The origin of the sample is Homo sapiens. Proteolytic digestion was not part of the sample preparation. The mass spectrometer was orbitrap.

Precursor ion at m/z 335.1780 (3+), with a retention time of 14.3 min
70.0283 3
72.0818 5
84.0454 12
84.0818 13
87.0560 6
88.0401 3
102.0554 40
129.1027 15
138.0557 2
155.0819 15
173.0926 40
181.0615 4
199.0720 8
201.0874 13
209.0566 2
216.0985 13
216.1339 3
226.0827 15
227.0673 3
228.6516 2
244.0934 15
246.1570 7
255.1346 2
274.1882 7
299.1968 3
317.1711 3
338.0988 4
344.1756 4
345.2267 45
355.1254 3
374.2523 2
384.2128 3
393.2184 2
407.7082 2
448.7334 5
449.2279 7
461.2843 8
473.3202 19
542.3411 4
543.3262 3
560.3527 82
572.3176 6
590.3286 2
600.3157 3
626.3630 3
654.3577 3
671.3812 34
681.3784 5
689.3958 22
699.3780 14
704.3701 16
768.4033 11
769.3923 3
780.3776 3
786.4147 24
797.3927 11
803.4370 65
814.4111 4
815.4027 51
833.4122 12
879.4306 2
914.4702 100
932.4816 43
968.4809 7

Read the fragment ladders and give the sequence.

Precursor neutral mass is 1002.512 Da (m/z 335.1780, charge state 3+).

y-ion series, C-terminus onward, starting at 19.018 (water plus a proton):
y2 274.1882: +255.1704 = tentatively R + V, order unknown
y3 345.2267: +71.0385 = A
y4 473.3202: +128.0935 = K
y5 560.3527: +87.0325 = S
y6 689.3958: +129.0431 = E
y7 803.4370: +114.0412 = N
y8 932.4816: +129.0446 = E
Subtracting the last y ion from MH+: 71.04 = A

The steps fix AENESKA[255.1704 Da], where a mass stands for residues that they leave open.

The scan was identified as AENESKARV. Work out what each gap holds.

The gap of 255.1704 is RV, calculated 255.170.
The peptide's calculated mass is 1002.509 Da.

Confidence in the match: confident, 99%
Ions assigned:
72.08 V immonium
84.05 E-H2O immonium
84.08 K-NH3 immonium
87.06 N immonium
102.06 E immonium
173.09 a(2)
201.09 b(2)
216.10 internal EN-CO
216.13 internal SK
226.08 internal EN-H2O
228.65 y(4)-NH3++
244.09 internal EN
274.19 y(2)
345.23 y(3)
393.22 y(7)-H2O++
473.32 y(4)
542.34 y(5)-H2O
543.33 y(5)-NH3
560.35 y(5)
671.38 y(6)-H2O
689.40 y(6)
786.41 y(7)-NH3
803.44 y(7)
914.47 y(8)-H2O
932.48 y(8)